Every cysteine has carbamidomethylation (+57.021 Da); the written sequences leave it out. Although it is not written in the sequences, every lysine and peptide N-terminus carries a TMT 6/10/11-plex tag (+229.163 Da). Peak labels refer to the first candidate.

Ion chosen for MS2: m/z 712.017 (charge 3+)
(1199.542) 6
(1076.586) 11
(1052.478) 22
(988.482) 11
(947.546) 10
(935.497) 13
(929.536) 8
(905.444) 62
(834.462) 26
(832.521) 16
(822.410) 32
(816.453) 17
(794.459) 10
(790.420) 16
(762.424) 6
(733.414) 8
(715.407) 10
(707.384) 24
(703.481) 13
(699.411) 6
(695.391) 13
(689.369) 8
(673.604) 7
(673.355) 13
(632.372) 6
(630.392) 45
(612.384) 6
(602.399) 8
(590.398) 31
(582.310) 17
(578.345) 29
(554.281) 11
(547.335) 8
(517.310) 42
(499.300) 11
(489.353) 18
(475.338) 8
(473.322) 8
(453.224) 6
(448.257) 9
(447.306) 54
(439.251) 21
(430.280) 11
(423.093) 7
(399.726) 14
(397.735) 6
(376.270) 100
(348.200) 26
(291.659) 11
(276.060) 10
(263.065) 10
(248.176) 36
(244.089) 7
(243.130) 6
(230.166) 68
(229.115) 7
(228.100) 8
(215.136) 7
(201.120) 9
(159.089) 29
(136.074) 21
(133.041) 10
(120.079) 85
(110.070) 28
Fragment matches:
m/z 120.079: imm F
m/z 133.041: imm C(cam)
m/z 201.120: int. LS
m/z 229.115: int. LD
m/z 230.166: cleaved tag
m/z 263.065: int. N(deam)M(ox)
m/z 276.060: int. CN(deam)
m/z 376.270: y(1)
m/z 423.093: int. CN(deam)M(ox)
m/z 430.280: b(2)
m/z 447.306: y(2)
m/z 499.300: b(3)-H2O
m/z 517.310: b(3)
m/z 578.345: y(3)
m/z 602.399: a(4)
m/z 612.384: b(4)-H2O
m/z 630.392: b(4)
m/z 689.369: y(4)-H2O
m/z 707.384: y(4)
m/z 762.424: a(5)
m/z 790.420: b(5)
m/z 822.410: y(5)
m/z 905.444: b(6)
m/z 935.497: y(6)
m/z 988.482: b(7)-CH4SO
m/z 1052.478: b(7)
m/z 1199.542: b(8)
Candidates:
  SLSLCN(deam)M(ox)FLDEMAK (99%)
Mods: deamidation on N6 and oxidation on M7 | Formula: C86[13C]8H154N18[15N]2O29S3 | Matched intensity: 58% | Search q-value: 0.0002 | Protein: Nck-associated protein 1 (Nckap1, P28660) | Position in protein: 595-608 | Organism: Mus musculus | Residues whose order the peaks leave open: S1-L2

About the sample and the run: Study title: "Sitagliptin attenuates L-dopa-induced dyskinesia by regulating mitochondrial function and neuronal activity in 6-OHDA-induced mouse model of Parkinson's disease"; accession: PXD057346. organism=Mus musculus. Sample details: run type: fraction series; material: striatum; mixed conditions: vehicle + L-dopa and sitagliptin + L-dopa; fraction: fraction 07. The digesting enzyme was trypsin. MS instrument: Orbitrap Exploris 240 | fragmentation: HCD.